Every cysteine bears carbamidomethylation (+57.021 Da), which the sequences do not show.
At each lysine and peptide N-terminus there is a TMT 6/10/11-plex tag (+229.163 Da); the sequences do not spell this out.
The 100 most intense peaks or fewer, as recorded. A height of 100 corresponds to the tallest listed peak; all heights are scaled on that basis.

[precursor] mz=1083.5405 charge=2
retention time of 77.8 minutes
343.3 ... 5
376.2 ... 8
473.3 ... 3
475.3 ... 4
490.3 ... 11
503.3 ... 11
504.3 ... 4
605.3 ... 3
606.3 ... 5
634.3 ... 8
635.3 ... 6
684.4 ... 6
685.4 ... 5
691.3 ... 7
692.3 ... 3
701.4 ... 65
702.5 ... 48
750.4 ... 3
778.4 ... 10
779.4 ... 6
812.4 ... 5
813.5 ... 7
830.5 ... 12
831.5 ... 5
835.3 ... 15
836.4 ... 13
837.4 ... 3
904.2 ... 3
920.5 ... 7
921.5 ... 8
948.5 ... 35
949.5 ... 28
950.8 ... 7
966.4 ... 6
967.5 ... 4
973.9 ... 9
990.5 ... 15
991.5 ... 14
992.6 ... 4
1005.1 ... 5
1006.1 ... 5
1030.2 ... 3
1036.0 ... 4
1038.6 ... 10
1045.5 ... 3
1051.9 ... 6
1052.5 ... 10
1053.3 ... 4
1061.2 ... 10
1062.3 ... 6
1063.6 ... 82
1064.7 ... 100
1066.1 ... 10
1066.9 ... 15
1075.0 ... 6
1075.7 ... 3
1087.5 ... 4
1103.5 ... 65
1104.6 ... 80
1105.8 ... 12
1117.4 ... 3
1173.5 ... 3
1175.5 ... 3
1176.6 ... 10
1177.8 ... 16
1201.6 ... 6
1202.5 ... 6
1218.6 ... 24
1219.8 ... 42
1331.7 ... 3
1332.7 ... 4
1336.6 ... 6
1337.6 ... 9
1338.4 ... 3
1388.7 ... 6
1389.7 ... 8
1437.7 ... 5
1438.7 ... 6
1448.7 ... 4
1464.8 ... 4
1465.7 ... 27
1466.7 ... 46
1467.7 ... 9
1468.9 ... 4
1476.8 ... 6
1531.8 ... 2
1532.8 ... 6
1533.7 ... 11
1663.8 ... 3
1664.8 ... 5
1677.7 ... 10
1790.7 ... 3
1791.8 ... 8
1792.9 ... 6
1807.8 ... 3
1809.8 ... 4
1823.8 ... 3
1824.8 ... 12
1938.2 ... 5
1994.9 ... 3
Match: LCMGSGLN(+0.98)LCEPNNK, near certain, 98%
Mods: deamidation on N8
Molecular formula: C84[13C]8H154N22[15N]2O29S3
Share of listed intensity explained: 43%
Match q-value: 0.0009
Protein: Serotransferrin (TF, P02787)
Protein's organism: Homo sapiens
Precursor neutral mass: 2165.066 Da
Ions assigned: 343.3 b1; 376.2 y1; 473.3 y2-NH3; 475.3 a2; 490.3 y2; 503.3 b2; 504.3 b2 isotope; 606.3 a3; 634.3 b3; 684.4 y4-NH3; 691.3 b4; 692.3 b4 isotope; 701.4 y4; 750.4 a5; 778.4 b5; 779.4 b5 isotope; 812.4 y5-H2O; 813.5 y5-NH3; 830.5 y5; 831.5 y5 isotope; 835.3 b6; 920.5 a7; 948.5 b7; 990.5 y6; 1045.5 b8-H2O; 1063.6 b8; 1103.5 y7; 1176.6 b9; 1201.6 y8-NH3; 1218.6 y8; 1331.7 y9; 1336.6 b10; 1388.7 y10; 1437.7 a11; 1448.7 b11-NH3; 1465.7 b11; 1532.8 y12; 1663.8 y13; 1790.7 b14; 1823.8 y14

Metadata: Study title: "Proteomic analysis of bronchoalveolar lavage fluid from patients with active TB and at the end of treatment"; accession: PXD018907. Sample species: Homo sapiens. Experimental condition: material: bronchoalveolar lavage fluid supernatant; mixed groups: active TB pretreatment and end of treatment in one TMT set; extract: albumin and IgG depleted, C18 StageTip fractionated peptides; fraction: fraction 6. The sample was digested using trypsin. Instrument used: Orbitrap Fusion Lumos. Fragmentation used: CID. Fragments were measured at unit resolution, so match them within 0.5 m/z.